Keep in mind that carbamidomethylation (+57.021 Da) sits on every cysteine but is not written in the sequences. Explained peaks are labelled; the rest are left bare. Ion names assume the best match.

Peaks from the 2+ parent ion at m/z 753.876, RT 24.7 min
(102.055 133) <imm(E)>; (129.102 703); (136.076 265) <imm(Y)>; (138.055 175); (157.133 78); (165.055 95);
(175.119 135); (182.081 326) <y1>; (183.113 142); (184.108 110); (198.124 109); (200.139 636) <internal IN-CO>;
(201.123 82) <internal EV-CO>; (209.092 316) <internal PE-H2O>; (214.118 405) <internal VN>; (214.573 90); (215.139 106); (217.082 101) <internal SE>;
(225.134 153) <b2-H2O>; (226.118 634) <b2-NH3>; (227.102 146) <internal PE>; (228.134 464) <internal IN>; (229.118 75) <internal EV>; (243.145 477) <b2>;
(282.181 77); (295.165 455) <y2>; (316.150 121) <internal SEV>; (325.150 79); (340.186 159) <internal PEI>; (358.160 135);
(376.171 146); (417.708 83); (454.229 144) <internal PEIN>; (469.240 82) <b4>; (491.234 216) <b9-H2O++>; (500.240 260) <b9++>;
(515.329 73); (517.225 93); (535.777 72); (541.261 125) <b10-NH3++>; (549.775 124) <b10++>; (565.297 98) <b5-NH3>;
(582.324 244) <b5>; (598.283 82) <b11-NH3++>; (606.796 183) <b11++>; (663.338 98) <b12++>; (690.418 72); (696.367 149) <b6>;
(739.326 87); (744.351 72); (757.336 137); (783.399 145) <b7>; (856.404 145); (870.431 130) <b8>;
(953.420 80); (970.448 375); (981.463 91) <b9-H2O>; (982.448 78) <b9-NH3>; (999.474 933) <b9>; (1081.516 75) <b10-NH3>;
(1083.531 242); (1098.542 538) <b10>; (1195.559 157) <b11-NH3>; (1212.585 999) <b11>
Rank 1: NKPEINSSEVNIY, almost certain, 99%
Molecular formula: C65H103N17O24 | Monoisotopic mass: 1505.7362 Da | Explained intensity: 73% | Cleavages seen: 10 of 12 | Specificity: one end was not made by the enzyme

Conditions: The sample under study is from Legionella pneumophila. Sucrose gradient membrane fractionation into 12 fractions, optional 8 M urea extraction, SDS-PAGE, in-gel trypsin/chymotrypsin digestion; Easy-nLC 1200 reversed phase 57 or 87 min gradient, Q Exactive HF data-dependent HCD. enzyme=trypsin. Fragmentation used: HCD.